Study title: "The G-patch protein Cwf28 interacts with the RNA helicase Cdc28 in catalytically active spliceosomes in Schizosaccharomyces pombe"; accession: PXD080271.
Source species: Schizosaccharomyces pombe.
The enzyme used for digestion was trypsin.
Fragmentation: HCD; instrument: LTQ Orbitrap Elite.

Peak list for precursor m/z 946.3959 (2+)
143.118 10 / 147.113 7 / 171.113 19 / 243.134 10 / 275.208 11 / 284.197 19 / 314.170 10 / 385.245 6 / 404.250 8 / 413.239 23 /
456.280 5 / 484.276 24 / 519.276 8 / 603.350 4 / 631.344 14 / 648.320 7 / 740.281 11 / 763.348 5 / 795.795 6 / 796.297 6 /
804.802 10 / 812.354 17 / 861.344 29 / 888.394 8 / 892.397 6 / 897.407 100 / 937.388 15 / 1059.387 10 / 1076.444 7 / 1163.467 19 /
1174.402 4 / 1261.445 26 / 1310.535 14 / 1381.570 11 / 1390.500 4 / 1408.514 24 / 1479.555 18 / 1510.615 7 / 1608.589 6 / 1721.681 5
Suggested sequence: AVLEAFSDS[Phospho]EDEDEKK
Estimated probability: 98%
Not ruled out: n/a
Molecular formula: C76H119N18O36P
Precursor error: +0.0 ppm
Backbone bonds with an ion: 13 of 15
Protein match: Pre-mRNA-splicing factor cwf28 (cwf28, O43031)
Residues: 5-20
Taxon: Schizosaccharomyces pombe
Measured neutral mass: 1890.777 Da
Peaks accounted for:
143.118  a2
147.113  y1
171.113  b2
243.134  LE internal
275.208  y2
284.197  b3
314.170  LEA internal
385.245  a4
404.250  y3
413.239  b4
456.280  a5
484.276  b5
519.276  y4
603.350  a6
631.344  b6
648.320  y5
740.281  y12++
763.348  y6
795.795  y13-H2O++
796.297  y13-H2O++ M+1
804.802  y13++
812.354  y14-H3PO4++
861.344  y14++
892.397  y7
897.407  parent-H3PO4++
937.388  parent-H2O++
1059.387  y8
1076.444  y9-H3PO4
1163.467  y10-H3PO4
1261.445  y10
1310.535  y11-H3PO4
1381.570  y12-H3PO4
1390.500  y11-H2O
1408.514  y11
1479.555  y12
1510.615  y13-H3PO4
1608.589  y13
1721.681  y14